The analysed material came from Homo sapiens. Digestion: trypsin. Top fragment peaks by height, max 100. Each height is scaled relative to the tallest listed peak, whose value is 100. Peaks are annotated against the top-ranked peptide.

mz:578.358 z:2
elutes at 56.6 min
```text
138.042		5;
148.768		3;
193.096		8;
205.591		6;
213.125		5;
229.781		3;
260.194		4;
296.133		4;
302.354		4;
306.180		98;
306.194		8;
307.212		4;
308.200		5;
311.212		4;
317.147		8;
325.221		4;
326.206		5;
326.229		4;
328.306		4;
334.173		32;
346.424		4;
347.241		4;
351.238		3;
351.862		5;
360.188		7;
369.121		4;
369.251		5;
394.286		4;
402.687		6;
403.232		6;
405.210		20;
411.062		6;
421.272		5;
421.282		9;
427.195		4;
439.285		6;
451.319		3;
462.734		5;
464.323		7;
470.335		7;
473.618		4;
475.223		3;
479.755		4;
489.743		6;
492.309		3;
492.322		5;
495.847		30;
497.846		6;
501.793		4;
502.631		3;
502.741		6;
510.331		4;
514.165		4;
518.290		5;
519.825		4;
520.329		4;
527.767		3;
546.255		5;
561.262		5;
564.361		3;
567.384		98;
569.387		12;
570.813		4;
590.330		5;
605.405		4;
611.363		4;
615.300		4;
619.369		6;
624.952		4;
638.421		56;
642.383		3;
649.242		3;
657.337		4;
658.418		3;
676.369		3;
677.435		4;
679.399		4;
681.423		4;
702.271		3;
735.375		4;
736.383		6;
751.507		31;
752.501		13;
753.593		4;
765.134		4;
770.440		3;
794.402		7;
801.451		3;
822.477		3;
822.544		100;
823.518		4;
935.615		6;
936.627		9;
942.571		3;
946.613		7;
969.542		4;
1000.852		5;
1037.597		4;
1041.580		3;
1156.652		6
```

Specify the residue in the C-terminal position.
Residue: lysine (K).

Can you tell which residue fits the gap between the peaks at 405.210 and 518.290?
The residue matching the gap of 113.080 is leucine or isoleucine (L/I), residue mass 113.084.

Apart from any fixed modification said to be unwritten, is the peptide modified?
Yes, carbamidomethylation on the N-terminus.

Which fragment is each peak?
193.096: a1+; 260.194: y2+; 306.180: a2+; 334.173: b2+; 405.210: b3+; 421.282: int. PPII; 470.335: y4+; 518.290: b4+; 567.384: y5+; 638.421: y6+; 751.507: y7+; 822.544: y8+; 935.615: y9+

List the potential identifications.
1) [Carbamidomethyl]-YLAIAPPIIK (prob. 0.85)
2) none of these (prob. 0.15)

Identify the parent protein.
DNA damage-binding protein 1 (DDB1, Q16531), residues 245 to 254.

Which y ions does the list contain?
y2, y4, y5, y6, y7, y8 and y9.

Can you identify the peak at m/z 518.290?
The peak at m/z 518.290 is the ion b4+, which here means the first 4 residues (YLAI), charge 1+.

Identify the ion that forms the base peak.
The ion y8+ gives the peak at m/z 822.544; it corresponds to the last 8 residues (AIAPPIIK), charge 1+.